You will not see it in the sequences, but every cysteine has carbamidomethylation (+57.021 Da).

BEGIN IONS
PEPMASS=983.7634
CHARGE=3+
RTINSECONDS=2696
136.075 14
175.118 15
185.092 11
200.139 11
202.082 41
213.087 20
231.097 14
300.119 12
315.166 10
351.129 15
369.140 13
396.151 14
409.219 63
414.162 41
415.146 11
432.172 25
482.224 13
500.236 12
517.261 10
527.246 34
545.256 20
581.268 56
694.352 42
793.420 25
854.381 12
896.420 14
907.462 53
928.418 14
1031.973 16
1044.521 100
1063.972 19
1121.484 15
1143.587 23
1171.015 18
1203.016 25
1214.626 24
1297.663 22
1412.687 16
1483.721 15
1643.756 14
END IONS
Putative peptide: ETSNIYDGSQFCADM(ox)AVHNVIGDSFR
Confidence: 99%
Could also be: none
Chemical formula: C124H185N35O45S2
Calculated mass: 2948.2705 Da
Backbone bonds with an ion: 15 of 25
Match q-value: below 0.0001
Organism: Prevotella intermedia
Fragment matches:
y1	175.118
y3	409.219
y5	581.268
y6	694.352
y7	793.420
y8	907.462
y9	1044.521
y10	1143.587
y11	1214.626
y15 2+	854.381
y19 2+	1063.972
y20 2+	1121.484
y21 2+	1203.016
b2	231.097
b4	432.172
b5	545.256
y12-CH4SO	1297.663
y13-CH4SO	1412.687
y14-CH4SO	1483.721
y15-CH4SO	1643.756
y19-CH4SO 2+	1031.973
y21-CH4SO 2+	1171.015
b2-H2O	213.087
b3-H2O	300.119
b4-H2O	414.162
b4-NH3	415.146
b5-H2O	527.246
a5	517.261
int. SN	202.082
int. SNI	315.166
immonium Y	136.075

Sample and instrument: The biological source of the sample is Prevotella intermedia ATCC 25611 = DSM 20706. Recorded for this sample: strain: ATCC 25611; medium: brain-heart infusion and tryptic soy broth with hemin, vitamin K and cysteine; time: 24 h growth. Digested with trypsin. The experiment used Orbitrap Fusion Lumos as its mass spectrometer.